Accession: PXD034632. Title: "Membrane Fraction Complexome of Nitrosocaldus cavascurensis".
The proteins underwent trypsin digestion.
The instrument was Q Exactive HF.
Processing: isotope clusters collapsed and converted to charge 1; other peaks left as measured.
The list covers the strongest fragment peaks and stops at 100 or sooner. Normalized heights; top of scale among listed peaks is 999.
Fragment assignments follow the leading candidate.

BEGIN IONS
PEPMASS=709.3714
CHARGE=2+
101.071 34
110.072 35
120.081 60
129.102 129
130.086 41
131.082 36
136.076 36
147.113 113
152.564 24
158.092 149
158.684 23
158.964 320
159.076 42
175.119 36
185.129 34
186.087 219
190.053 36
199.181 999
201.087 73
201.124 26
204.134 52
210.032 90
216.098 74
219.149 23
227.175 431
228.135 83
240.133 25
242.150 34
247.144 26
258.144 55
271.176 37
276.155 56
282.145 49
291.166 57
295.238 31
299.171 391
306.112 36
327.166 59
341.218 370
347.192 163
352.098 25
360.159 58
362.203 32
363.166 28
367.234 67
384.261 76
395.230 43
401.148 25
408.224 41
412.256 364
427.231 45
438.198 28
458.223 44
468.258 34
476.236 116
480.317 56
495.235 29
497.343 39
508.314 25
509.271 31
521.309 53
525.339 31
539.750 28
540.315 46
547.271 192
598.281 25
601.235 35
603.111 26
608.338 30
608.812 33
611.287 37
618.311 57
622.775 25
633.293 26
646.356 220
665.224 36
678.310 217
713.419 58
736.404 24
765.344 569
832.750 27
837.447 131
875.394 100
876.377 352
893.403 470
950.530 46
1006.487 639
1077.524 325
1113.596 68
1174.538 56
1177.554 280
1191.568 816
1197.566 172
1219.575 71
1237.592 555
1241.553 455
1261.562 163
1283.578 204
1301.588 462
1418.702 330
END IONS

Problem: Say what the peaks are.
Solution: 101.071 (Q immonium), 129.102 (y1-H2O), 130.086 (y1-NH3), 147.113 (y1), 158.092 (internal NA-CO), 185.129 (internal AL), 186.087 (internal NA), 199.181 (a2), 201.087 (internal AE), 216.098 (internal QS), 227.175 (b2), 228.135 (internal IN), 242.150 (internal LQ), 258.144 (y2-H2O), 276.155 (y2), 299.171 (internal INA), 341.218 (b3), 347.192 (y3), 384.261 (a4), 395.230 (b4-NH3), 412.256 (b4), 427.231 (internal NALQ), 438.198 (y8-H2O(2+)), 458.223 (y4-H2O), 476.236 (y4), 495.235 (y9-NH3(2+)), 497.343 (a5), 508.314 (b5-NH3), 525.339 (b5), 547.271 (y5), 678.310 (y6), 765.344 (y7), 875.394 (y8-H2O), 876.377 (y8-NH3), 893.403 (y8), 1006.487 (y9), 1077.524 (y10), 1174.538 (y11-NH3), 1191.568 (y11)

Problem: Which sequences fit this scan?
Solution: LINALQSMAEAEK, probability 99%

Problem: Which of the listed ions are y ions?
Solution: y1, y2, y3, y4, y5, y6, y7, y8, y9, y10 and y11.